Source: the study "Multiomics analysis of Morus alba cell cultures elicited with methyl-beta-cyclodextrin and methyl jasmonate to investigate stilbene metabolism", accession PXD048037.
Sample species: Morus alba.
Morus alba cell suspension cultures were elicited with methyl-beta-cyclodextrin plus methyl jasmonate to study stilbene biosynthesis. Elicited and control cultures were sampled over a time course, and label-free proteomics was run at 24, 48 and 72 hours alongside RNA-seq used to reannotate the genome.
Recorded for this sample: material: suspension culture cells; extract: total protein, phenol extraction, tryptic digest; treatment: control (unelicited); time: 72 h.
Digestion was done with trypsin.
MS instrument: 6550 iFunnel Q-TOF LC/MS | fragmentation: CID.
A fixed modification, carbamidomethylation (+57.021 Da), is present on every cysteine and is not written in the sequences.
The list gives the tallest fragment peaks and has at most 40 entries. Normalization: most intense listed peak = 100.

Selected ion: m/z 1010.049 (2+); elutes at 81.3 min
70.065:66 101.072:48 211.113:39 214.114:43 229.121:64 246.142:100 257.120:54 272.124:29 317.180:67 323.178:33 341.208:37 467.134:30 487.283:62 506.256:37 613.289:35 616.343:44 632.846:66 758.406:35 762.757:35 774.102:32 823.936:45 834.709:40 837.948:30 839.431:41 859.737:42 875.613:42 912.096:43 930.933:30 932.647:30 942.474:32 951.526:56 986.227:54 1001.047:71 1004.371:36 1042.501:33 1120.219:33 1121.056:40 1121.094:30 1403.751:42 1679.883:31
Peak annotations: 246.14 [y2 +QV] | 317.18 [y3 +A] | 487.28 [y5 +LG] | 613.29 [b7] | 1403.75 [b14] | 257.12 [int. GAQ] | 272.12 [int. PSS] | 70.07 [P immonium]
Sequences that fit:
#1 VGPSSNAVNHTLLLELGAQV, high
Modified residues: none | Molecular formula: C88H147N25O29 | Monoisotopic mass: 2018.0797 Da | Bonds covered: 5 of 19 | Residues whose order the peaks leave open: V1-A7, V8-L14, L16-G17, Q19-V20